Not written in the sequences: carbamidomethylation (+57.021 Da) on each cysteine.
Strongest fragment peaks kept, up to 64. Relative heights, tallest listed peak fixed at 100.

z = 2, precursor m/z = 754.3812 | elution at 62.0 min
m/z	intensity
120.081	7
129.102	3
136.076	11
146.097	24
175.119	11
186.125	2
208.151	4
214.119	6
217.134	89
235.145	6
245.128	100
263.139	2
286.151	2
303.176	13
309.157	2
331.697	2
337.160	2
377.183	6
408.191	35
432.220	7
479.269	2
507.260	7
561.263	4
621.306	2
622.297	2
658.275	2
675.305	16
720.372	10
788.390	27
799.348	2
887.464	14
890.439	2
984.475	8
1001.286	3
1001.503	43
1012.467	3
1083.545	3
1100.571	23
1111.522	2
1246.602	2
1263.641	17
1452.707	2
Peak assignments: 120.081 is F immonium, 136.076 is Y immonium, 175.119 is y1, 186.125 is internal-VN-CO, 214.119 is internal-VN, 217.134 is a2, 235.145 is internal-YV-CO, 245.128 is b2, 263.139 is internal-YV, 286.151 is y2-NH3, 303.176 is y2, 377.183 is internal-YVN, 408.191 is b3, 432.220 is y3, 479.269 is a4, 507.260 is b4, 561.263 is y4, 621.306 is b5, 658.275 is y5-NH3, 675.305 is y5, 720.372 is b6, 788.390 is y6, 887.464 is y7, 984.475 is y8-NH3, 1001.503 is y8, 1083.545 is y9-NH3, 1100.571 is y9, 1246.602 is y10-NH3, 1263.641 is y10
Candidate peptides:
1. (+26.02)-AFYVNVLNEEQR | 85%
Mods: an acetaldehyde adduct on the N-terminus; Precursor error: +0.8 ppm; Explained intensity: 90%; Cleavages seen: 10 of 11; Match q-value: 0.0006; Protein's organism: Homo sapiens

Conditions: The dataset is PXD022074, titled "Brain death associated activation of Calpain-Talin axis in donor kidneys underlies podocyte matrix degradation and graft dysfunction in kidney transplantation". Organism of origin: Homo sapiens. Conditions of this sample: run type: fraction series; material: kidney cortex biopsy, pooled; fraction: gel slice 12. The protease used was trypsin. Source instrument: Q Exactive HF.